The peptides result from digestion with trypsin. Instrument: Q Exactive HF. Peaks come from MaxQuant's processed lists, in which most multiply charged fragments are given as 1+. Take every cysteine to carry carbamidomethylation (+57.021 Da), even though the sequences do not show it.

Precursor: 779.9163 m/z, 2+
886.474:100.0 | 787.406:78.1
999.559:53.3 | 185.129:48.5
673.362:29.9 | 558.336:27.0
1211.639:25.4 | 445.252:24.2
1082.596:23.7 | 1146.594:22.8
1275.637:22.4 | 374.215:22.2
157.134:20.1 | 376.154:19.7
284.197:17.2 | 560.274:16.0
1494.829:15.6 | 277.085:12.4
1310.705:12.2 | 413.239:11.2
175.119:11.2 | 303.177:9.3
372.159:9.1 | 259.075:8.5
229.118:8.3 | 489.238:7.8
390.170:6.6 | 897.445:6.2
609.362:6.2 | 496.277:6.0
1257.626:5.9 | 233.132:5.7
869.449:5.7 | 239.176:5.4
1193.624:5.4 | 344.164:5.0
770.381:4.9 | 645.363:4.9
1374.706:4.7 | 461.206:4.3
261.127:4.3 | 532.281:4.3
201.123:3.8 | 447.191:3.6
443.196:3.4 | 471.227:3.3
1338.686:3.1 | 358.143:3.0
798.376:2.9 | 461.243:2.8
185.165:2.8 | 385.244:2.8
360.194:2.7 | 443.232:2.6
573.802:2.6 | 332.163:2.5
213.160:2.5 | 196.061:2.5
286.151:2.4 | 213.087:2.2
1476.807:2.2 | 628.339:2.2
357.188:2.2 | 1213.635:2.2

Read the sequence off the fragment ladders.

The precursor at m/z 779.9163 with charge 2+ has a neutral mass of 1557.818 Da.

In the y series, reading runs from the C-terminus and begins at water plus a proton (19.018):
y1 175.119: +156.101 = R
y2 303.177: +128.058 = Q
y3 374.215: +71.038 = A
y4 445.252: +71.037 = A
y5 558.336: +113.084 = L/I
y7 787.406: +229.070 = a gap that fits D + N (order open)
y9 999.559: +212.153 = a gap that fits L/I + V (order open)
y10 1146.594: +147.035 = M(+15.99)
y11 1275.637: +129.043 = E
y12 1374.706: +99.069 = V
What is left from the last y ion to MH+: 184.12 = a gap that fits A + L/I (order open)

b series, reading in from the N-terminus, initial value a proton (1.007):
b2 185.129: +184.122 = a gap that fits A + L/I (order open)
b3 284.197: +99.068 = V
b4 413.239: +129.042 = E
b5 560.274: +147.035 = M(+15.99)
b6 673.362: +113.088 = L/I
b8 886.474: +213.112 = a gap that fits G + R, or N + V (order open)

The complement of y 787.406 lies 99.06 from b 673.362: V
The complement of y 787.406 lies 114.05 from b 886.474: N
The complement of y 558.336 lies 115.02 from b 886.474: D

Sequence with mass gaps: {184.122}VEM[Oxidation]LVNDLAAQR. Mass does not tell L from I, so L stands for either.

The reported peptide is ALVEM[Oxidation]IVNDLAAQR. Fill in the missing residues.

- AL: calculated 184.121, observed 184.122
Whole peptide: calculated 1557.818 Da, measured 1557.818.

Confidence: 99%
Peaks accounted for: 175.119 = y1, 303.177 = y2, 374.215 = y3, 445.252 = y4, 558.336 = y5, 787.406 = y7, 999.559 = y9, 1146.594 = y10, 573.802 = y10²⁺, 1275.637 = y11, 1374.706 = y12, 185.129 = b2, 284.197 = b3, 413.239 = b4, 560.274 = b5, 673.362 = b6, 886.474 = b8, 286.151 = y2-NH3, 357.188 = y3-NH3, 770.381 = y7-NH3, 1082.596 = y10-CH4SO, 1211.639 = y11-CH4SO, 1257.626 = y11-H2O, 1310.705 = y12-CH4SO, 496.277 = b5-CH4SO, 609.362 = b6-CH4SO, 869.449 = b8-NH3, 157.134 = a2, 385.244 = a4, 532.281 = a5, 645.363 = a6, 185.165 = internal LV-CO, 201.123 = internal VE-CO, 213.160 = internal LV, 229.118 = internal VE, 233.132 = internal M[Oxidation]I-CO, 259.075 = internal EM[Oxidation]-H2O, 261.127 = internal M[Oxidation]I, 277.085 = internal EM[Oxidation], 358.143 = internal VEM[Oxidation]-H2O, 360.194 = internal M[Oxidation]IV, 372.159 = internal EM[Oxidation]I-H2O, 376.154 = internal VEM[Oxidation], 390.170 = internal EM[Oxidation]I, 489.238 = internal LVEM[Oxidation]